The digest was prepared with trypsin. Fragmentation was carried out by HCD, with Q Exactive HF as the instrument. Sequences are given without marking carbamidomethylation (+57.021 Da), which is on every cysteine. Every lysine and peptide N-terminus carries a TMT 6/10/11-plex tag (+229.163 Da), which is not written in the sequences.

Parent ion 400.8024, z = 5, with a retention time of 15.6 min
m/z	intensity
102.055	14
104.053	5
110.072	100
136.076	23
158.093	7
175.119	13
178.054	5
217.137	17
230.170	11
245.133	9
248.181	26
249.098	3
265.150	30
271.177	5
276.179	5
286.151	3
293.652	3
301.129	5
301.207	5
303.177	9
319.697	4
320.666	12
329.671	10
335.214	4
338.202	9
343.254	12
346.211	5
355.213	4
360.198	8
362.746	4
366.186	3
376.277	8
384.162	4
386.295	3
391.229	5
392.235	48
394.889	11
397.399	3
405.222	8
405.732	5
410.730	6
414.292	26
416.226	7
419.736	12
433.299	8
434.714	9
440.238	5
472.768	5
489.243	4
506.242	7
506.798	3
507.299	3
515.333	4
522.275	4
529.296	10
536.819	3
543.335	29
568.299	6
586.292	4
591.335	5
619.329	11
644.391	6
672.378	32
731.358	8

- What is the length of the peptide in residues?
  Peptide length = 14 residues.

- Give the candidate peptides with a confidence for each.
  LAHSAEMYHYQHQR
Estimated confidence: 0.99
Alternatives: none

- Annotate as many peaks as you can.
  imm E: 102.055
imm M: 104.053
imm H: 110.072
imm Y: 136.076
y1-NH3: 158.093
y1: 175.119
intact tag: 230.170
b3^2: 276.179
y2-NH3: 286.151
y2: 303.177
b4^2: 319.697
b1: 343.254
b5-H2O^2: 346.211
b5^2: 355.213
y5^2: 366.186
a2: 386.295
prec-NH3^5: 397.399
b6-H2O^2: 410.730
b2: 414.292
b6^2: 419.736
y6^2: 434.714
y3: 440.238
y4: 568.299
y5: 731.358

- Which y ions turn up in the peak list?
  y1, y2, y3, y4, y5 and y6.